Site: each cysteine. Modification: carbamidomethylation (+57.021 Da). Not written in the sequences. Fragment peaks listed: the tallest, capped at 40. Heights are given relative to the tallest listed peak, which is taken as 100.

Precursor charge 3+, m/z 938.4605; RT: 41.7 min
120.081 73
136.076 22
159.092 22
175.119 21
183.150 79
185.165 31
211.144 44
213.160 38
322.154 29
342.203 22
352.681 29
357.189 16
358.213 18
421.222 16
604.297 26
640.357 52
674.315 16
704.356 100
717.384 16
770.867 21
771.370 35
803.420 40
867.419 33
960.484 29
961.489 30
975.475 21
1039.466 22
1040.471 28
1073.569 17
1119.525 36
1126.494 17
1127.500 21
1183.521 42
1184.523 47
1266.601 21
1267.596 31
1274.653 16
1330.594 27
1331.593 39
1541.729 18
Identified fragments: 175.119 (y1 +R); 322.154 (y2 +M(ox)); 421.222 (y3 +V); 704.356 (y5 +PW); 352.681 (y5++); 867.419 (y6 +Y); 1039.466 (y8 +GD); 1126.494 (y9 +S); 1183.521 (y10 +G); 1330.594 (y11 +F); 770.867 (y13++ +PI); 213.160 (b2 +VL); 342.203 (b3 +E); 604.297 (b5 +FD); 717.384 (b6 +I); 960.484 (b8 +GW); 1073.569 (b9 +L); 640.357 (y5-CH4SO); 803.420 (y6-CH4SO); 975.475 (y8-CH4SO); 1119.525 (y10-CH4SO); 185.165 (a2); 183.150 (internal PI-CO); 211.144 (internal PI); 358.213 (internal PIF); 120.081 (imm F); 136.076 (imm Y); 159.092 (imm W); 771.370 (y13++ iso1); 961.489 (b8 iso1); 1040.471 (y8 iso1); 1127.500 (y9 iso1); 1184.523 (y10 iso1); 1331.593 (y11 iso1)
Peptide matches:
1) VLEFDIGWLAEPIFGSGDYPWVM(ox)R (confidence 99%)
PTMs: oxidation on M23; Formula: C134H189N29O36S; Error: +0.9 ppm; Bond coverage: 16 of 23; Protein match: Klotho (KL, Q9UEF7); Position in protein: 752-775; Protein's organism: Homo sapiens; Precursor neutral mass: 2812.360 Da

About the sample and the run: Species sampled: Homo sapiens. Study of full-length transmembrane alpha-Klotho expression across human tissues and primary cells, using antibody methods plus targeted PRM mass spectrometry. Gel bands of 75-150 kDa were digested and analysed to detect full-length isoform-specific peptides. Recombinant human alpha-Klotho served as reference control. Sample details: method: PRM, Q Exactive, gel band 75-150 kDa. Proteins were subjected to digestion with trypsin. Spectra were acquired by HCD fragmentation.